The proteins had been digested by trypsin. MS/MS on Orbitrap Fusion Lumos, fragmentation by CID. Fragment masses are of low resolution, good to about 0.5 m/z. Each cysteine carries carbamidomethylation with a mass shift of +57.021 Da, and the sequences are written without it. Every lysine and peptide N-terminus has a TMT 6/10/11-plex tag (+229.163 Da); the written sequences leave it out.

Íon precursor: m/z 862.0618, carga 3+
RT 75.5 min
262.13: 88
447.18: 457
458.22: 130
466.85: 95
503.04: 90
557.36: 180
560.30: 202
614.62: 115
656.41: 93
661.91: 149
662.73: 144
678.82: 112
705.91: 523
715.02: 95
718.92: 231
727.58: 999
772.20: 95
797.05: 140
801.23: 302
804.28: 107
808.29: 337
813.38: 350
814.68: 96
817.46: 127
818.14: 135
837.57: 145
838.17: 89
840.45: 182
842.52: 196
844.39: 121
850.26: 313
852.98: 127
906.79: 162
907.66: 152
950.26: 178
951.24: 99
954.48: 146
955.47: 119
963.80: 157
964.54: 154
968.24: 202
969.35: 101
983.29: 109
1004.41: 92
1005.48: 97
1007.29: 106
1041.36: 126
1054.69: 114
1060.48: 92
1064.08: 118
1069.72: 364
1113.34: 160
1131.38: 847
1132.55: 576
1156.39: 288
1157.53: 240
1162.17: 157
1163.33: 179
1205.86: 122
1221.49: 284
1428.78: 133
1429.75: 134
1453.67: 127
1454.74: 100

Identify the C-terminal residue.
Arginine, symbol R.

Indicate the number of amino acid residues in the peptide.
It contains 21 residues.

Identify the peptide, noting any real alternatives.
FQSDSSSYPTVDSNS[Phospho]LLGQSR (confidence 0.95) or FQSDSSSYPTVDS[Phospho]NSLLGQSR (confidence 0.05)

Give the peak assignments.
ion	m/z
y2	262.13
y4	447.18
y5	560.30
b10-H2O(2+) or y6-NH3	656.41
y12(2+)	678.82
b11-H2O(2+)	705.91
b11(2+)	715.02
y13(2+)	727.58
b12(2+)	772.20
y7	840.45
y8	954.48
b16-H3PO4(2+)	963.80
b7	968.24
b7+i	969.35
y9	1041.36
b17-H2O(2+)	1060.48
b17(2+)	1069.72
b8-H2O or b19-H3PO4(2+)	1113.34
b8	1131.38
b8+i	1132.55
y10	1156.39
y10+i	1157.53
b19(2+)	1162.17
b20(2+)	1205.86
b11	1428.78
b11+i	1429.75
y13	1453.67
y13+i	1454.74

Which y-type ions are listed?
y2, y4, y5, y7, y8, y9, y10, y12 and y13.

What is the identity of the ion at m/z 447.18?
The peak at m/z 447.18 is the ion y4, which here means the last 4 residues (GQSR), charge 1+.

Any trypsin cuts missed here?
No missed sites.

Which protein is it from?
Serine/arginine repetitive matrix protein 2 (SRRM2, Q9UQ35), residues 1138 to 1158.